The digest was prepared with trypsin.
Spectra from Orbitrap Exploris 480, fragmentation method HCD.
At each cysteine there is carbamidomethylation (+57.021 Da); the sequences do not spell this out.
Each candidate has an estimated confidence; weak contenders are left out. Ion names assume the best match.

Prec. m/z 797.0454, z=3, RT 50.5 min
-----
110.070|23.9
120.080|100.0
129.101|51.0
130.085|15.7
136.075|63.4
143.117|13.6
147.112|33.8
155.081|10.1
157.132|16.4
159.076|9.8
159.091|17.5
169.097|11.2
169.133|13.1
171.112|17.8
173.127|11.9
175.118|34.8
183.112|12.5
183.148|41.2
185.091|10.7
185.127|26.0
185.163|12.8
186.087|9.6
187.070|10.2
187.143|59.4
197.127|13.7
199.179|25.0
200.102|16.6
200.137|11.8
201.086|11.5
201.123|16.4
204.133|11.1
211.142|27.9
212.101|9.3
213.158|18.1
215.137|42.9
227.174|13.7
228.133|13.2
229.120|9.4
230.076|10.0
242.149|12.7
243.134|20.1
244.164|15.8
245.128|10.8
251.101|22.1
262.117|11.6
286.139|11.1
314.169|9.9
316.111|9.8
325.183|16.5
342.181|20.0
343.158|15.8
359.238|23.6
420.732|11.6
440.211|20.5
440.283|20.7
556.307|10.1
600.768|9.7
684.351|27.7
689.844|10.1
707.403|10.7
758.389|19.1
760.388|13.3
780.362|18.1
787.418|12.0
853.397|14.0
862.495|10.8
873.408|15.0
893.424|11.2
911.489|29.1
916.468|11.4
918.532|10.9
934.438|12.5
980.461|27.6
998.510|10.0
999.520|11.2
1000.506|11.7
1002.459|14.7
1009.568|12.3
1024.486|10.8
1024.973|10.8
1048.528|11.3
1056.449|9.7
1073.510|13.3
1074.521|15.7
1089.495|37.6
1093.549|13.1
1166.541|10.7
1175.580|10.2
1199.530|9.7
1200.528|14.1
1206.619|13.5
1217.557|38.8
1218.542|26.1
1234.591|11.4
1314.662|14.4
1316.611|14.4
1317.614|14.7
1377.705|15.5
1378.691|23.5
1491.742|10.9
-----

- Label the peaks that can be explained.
  175.118 is y1 +R, 359.238 is y3 +AI, 758.389 is y6 +HFD, 873.408 is y7 +D, 1002.459 is y8 +E, 1089.495 is y9 +S, 1217.557 is y10 +Q, 1316.611 is y11 +V, 853.397 is y14^2 +FNQ, 1024.486 is y17^2 +NDI, 342.181 is b3 +MPL, 684.351 is b6 +NDI, 1073.510 is b9 +FNQ, 229.120 is y4-NH3^2, 1199.530 is y10-H2O, 1200.528 is y10-NH3, 600.768 is y10-NH3^2, 325.183 is int(PLN), 343.158 is int(LND), 440.211 is int(PLND), 110.070 is Imm-H, 120.080 is Imm-F, 1074.521 is b9 M+1, 1317.614 is y11 M+1

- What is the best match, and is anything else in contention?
  MPLNDIFNQVQSEDHFDAIR
Confidence in the match: 0.99
Close rivals: none found

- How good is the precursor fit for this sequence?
  With a calculated m/z of 797.0462, the error comes to -1.0 ppm.

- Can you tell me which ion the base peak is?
  m/z 120.080 is assigned as Imm-F, that is, the immonium ion of phenylalanine.